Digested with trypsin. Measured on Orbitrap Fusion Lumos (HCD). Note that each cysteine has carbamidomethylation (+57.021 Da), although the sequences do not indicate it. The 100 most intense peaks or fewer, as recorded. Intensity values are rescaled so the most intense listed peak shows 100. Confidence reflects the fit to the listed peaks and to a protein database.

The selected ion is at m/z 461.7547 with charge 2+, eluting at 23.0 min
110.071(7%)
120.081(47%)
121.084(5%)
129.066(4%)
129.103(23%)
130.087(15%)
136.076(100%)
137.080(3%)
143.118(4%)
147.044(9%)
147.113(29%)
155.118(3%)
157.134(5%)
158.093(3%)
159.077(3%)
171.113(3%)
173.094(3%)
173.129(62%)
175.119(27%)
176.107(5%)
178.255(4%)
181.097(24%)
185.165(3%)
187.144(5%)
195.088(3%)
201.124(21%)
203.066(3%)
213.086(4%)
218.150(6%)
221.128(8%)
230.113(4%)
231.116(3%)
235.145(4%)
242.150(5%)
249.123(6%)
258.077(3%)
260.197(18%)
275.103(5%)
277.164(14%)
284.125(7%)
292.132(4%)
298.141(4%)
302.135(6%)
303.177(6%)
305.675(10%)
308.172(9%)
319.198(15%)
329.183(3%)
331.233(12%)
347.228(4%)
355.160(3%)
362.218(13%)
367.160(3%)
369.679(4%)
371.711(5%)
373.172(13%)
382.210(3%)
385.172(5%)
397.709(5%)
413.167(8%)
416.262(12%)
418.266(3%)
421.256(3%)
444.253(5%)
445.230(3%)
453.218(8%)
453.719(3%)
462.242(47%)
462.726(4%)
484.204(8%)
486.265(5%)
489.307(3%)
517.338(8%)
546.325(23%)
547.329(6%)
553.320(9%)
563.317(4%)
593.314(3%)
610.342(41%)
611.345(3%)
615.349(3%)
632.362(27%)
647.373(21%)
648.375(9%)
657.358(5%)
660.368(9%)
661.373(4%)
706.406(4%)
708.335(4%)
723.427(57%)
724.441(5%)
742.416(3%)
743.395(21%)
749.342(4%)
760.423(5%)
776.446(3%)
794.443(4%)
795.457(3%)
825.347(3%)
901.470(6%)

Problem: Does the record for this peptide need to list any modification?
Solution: No, there is none to report.

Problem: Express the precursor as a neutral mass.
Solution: Neutral mass: 921.495 Da; formula: (m/z − 1.00728) × 2.

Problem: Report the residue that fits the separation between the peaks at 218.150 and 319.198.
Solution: The gap equals 101.048 and corresponds to threonine (T), which has a residue mass of 101.048.

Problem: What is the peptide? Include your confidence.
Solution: GAFTGAVTAK (firm, 99%)

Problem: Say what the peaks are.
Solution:
147.11	y1
218.15	y2
319.20	y3
418.27	y4
489.31	y5
546.33	y6
647.37	y7
794.44	y8
129.07	b2
129.10	y1-H2O
130.09	y1-NH3
201.12	y2-NH3
120.08	imm. F
121.08	imm. F isotope
547.33	y6 isotope
648.38	y7 isotope

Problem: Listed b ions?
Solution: b2.

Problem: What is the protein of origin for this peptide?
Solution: Sigma54 specific transcriptional regulator, Fis family (Moth_1713, Q2RHS4), residues 504 to 513; it is shared, with other genes numbering 2.